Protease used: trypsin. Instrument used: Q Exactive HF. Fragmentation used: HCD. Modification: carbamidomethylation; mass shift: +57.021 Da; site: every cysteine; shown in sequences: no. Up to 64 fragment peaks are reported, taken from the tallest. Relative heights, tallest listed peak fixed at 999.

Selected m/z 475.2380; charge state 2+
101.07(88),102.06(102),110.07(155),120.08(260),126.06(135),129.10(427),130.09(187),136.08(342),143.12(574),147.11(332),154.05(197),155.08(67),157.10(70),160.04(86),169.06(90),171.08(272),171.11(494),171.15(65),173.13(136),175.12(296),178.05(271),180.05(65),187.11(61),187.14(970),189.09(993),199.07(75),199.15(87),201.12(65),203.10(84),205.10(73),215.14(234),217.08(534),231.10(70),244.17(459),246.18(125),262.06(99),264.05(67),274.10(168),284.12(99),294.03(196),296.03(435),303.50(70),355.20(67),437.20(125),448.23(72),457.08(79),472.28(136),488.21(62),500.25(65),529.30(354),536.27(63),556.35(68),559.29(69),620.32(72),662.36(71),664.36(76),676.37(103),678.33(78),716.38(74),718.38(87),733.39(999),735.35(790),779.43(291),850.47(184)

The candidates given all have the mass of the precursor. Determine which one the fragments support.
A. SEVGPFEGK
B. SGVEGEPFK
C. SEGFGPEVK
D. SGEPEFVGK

C fits best. The b and y ions that match come to 3 for A, 1 for B, 8 for C and 3 for D.

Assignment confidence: 0.99
Ion assignments:
mz,ion
733.39,y(7)
189.09,a(2)
217.08,b(2)
129.10,y(1)-H2O
529.30,y(5)
147.11,y(1)
120.08,imm F
130.09,y(1)-NH3
274.10,b(3)
472.28,y(4)
246.18,y(2)
676.37,y(6)
102.06,imm E
284.12,int(GPE)
199.07,b(2)-H2O